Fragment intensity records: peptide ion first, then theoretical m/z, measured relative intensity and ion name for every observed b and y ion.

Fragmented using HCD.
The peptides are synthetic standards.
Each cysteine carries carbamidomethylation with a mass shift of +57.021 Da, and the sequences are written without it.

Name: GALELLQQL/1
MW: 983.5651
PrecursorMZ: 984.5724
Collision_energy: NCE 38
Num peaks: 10
129.07 8 b_2
132.10 5 y_1
242.15 100 b_3
260.16 10 y_2
371.19 64 b_4
388.22 2 y_3
484.28 23 b_5
501.30 1 y_4
597.36 3 b_6
725.42 1 b_7

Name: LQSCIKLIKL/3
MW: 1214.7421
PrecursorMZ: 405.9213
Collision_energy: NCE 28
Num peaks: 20
132.10 35 y_1
242.15 25 b_2
260.20 88 y_2
307.73 2 y_5(2+)
329.18 2 b_3
364.28 1 y_6(2+)
373.28 26 y_3
444.29 12 y_7(2+)
486.36 16 y_4
487.81 100 y_8(2+)
489.21 4 b_4
542.83 76 b_9(2+)
551.84 35 y_9(2+)
614.46 30 y_5
727.54 19 y_6
730.39 9 b_6
843.48 18 b_7
887.57 8 y_7
956.56 3 b_8
974.61 7 y_8

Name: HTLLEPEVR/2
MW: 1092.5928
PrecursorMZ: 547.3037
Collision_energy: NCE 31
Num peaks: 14
175.12 16 y_1
239.11 68 b_2
274.19 43 y_2
352.20 8 b_3
465.28 6 b_4
478.77 2 y_8(2+)
500.28 46 y_4
594.32 11 b_5
629.33 16 y_5
742.41 39 y_6
820.42 6 b_7
855.49 100 y_7
919.49 2 b_8
956.54 83 y_8

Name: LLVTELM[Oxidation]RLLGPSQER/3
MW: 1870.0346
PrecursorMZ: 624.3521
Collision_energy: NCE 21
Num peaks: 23
227.18 34 b_2
308.66 8 y_5(2+)
326.24 9 b_3
337.17 7 y_6(2+)
393.71 2 y_7(2+)
427.29 1 b_4
486.78 11 b_8(2+)
543.32 26 b_9(2+)
556.33 1 b_5
599.87 18 b_10(2+)
601.82 7 y_10(2+)
616.30 17 y_5
628.38 10 b_11(2+)
658.36 11 y_11(2+)
673.33 43 y_6
722.88 11 y_12(2+)
773.41 60 y_13(2+)
786.41 10 y_7
822.94 100 y_14(2+)
879.48 7 y_15(2+)
1085.64 6 b_9
1198.72 3 b_10
1255.74 3 b_11